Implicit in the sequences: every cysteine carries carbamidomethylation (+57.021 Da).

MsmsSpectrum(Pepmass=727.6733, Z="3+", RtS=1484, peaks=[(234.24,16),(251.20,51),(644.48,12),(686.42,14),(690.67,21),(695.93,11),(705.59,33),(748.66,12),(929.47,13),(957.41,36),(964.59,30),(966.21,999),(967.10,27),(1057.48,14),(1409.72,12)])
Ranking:
#1 IHPEASHPAAIQQDSCEER[Label:13C(6)]	very likely
Elemental formula: C83[13C]6H139N29O33S
Calculated mass: 2180.0012 Da
Mass error: -1.4 ppm
Matched intensity: 87%
Source protein: Protein Niban 1 (Niban1, Q3UW53)
Location: 741-759
Peaks accounted for:
b2	251.20
y5	686.42
y12++	705.59
y7	929.47
y17++	966.21
y8	1057.48
y12	1409.72

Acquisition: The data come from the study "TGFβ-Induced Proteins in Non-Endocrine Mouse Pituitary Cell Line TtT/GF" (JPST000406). The sample was sourced from Mus musculus. The sample: strain: TtT/GF; material: cultured cells; silac mix: vehicle (light) and SB431542 TGFβ receptor I inhibitor (heavy); fraction: fraction 7. Digest: trypsin. Run on LTQ Orbitrap. The fragment scans are low resolution (about ±0.5 m/z).